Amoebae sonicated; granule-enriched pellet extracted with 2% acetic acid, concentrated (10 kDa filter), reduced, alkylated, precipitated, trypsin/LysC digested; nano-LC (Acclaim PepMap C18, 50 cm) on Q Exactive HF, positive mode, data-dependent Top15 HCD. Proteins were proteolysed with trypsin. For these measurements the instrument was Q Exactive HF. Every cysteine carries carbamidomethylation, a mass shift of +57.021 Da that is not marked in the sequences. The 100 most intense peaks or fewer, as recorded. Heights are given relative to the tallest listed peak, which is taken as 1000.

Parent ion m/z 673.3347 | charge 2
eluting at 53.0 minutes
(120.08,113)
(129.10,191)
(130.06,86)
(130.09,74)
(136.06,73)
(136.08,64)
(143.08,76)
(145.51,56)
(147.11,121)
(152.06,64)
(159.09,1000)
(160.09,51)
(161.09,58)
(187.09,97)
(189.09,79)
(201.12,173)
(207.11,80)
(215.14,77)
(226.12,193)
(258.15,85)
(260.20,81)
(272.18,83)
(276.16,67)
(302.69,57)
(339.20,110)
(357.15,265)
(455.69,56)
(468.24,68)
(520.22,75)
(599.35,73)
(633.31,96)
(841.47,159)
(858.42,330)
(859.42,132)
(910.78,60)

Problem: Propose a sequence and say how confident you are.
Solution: TSWIPQLEDEK
P(correct): 99%

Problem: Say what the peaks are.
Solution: {"147.11": "y1 +K", "276.16": "y2 +E", "520.22": "y4 +ED", "633.31": "y5 +L", "858.42": "y7 +PQ", "189.09": "b2 +TS", "129.10": "y1-H2O", "130.09": "y1-NH3", "258.15": "y2-H2O", "357.15": "b3-H2O", "161.09": "a2", "226.12": "PQ internal", "339.20": "IPQ internal", "468.24": "PQLE internal", "159.09": "immonium W", "160.09": "immonium W 13C", "859.42": "y7 13C"}

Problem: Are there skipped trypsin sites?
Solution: None were missed.

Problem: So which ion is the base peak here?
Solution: Peak m/z 159.09 -> immonium W: the immonium ion of tryptophan.

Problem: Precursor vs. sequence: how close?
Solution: Calculation gives m/z 673.3353, hence an error of -1.0 ppm.